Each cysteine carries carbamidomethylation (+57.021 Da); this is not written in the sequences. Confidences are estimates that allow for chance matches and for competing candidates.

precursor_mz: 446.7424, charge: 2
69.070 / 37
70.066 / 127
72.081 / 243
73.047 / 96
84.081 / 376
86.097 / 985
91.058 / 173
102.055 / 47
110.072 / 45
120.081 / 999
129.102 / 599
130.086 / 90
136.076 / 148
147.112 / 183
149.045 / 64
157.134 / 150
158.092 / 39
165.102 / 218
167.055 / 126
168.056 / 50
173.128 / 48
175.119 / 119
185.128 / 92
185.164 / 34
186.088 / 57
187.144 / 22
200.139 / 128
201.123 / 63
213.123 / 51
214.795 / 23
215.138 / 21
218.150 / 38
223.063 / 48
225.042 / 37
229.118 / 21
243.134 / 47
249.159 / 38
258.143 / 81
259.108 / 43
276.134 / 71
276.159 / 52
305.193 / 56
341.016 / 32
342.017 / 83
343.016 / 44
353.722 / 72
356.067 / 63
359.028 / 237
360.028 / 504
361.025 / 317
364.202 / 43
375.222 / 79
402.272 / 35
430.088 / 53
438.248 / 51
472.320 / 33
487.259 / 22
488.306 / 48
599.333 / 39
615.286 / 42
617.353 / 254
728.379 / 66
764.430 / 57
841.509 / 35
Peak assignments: 72.081 immonium V | 84.081 immonium K-17 | 86.097 immonium L/I | 102.055 immonium E | 120.081 immonium F | 129.102 y1-18 | 130.086 y1-17 | 147.112 y1 | 258.143 y2-18 | 259.108 b2-17 | 276.134 b2 | 364.202 y6-18^2 | 375.222 y3 | 488.306 y4 | 599.333 y5-18 | 617.353 y5 | 728.379 y6-17
Best match: FQELVEK [99%]
Chemical formula: C41H65N9O13
Mass error: +0.1 ppm
Explained intensity: 52%
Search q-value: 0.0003
Protein's organism: Nasonia vitripennis
Observed mass: 891.470 Da
Residues whose order the peaks leave open: F1-Q2, V5-E6

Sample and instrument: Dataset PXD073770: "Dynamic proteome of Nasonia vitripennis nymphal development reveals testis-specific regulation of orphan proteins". The material is from Nasonia vitripennis. Digestion: trypsin. Spectra were acquired on Q Exactive HF.